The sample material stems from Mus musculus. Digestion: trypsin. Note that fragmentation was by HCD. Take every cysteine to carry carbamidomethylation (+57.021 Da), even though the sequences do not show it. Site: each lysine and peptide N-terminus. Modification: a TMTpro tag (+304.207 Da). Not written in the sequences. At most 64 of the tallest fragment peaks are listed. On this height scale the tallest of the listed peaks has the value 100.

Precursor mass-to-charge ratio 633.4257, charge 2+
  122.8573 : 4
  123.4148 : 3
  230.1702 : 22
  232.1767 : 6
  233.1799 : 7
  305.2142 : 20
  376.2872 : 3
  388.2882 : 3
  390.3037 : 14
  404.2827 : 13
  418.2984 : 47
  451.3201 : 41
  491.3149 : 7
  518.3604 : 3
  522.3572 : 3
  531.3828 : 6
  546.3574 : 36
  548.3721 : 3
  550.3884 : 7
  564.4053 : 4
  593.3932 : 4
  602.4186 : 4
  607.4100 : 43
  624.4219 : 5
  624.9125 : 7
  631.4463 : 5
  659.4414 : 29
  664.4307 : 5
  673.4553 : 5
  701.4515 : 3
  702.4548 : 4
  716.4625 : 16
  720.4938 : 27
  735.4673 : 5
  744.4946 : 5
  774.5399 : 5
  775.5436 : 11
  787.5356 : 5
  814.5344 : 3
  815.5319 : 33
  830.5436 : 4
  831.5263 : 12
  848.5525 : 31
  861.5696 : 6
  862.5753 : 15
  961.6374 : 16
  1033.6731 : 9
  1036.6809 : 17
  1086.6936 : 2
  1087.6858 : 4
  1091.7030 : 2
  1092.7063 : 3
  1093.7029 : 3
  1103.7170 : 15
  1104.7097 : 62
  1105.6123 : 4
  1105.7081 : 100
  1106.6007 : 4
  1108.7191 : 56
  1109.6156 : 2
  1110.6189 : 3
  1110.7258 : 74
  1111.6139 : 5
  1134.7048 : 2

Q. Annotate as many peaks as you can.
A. 451.3201 [y1+], 522.3572 [y2+], 593.3932 [y3+], 664.4307 [y4+], 735.4673 [y5+], 848.5525 [y6+], 418.2984 [b1+], 531.3828 [b2+], 602.4186 [b3+], 673.4553 [b4+], 744.4946 [b5+], 815.5319 [b6+], 831.5263 [y6-NH3+], 390.3037 [a1+], 787.5356 [a6+], 624.4219 [prec-H2O++], 624.9125 [prec-NH3++], 305.2142 [tag ion]

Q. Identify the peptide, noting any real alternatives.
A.
1. LLAAAAK | 99%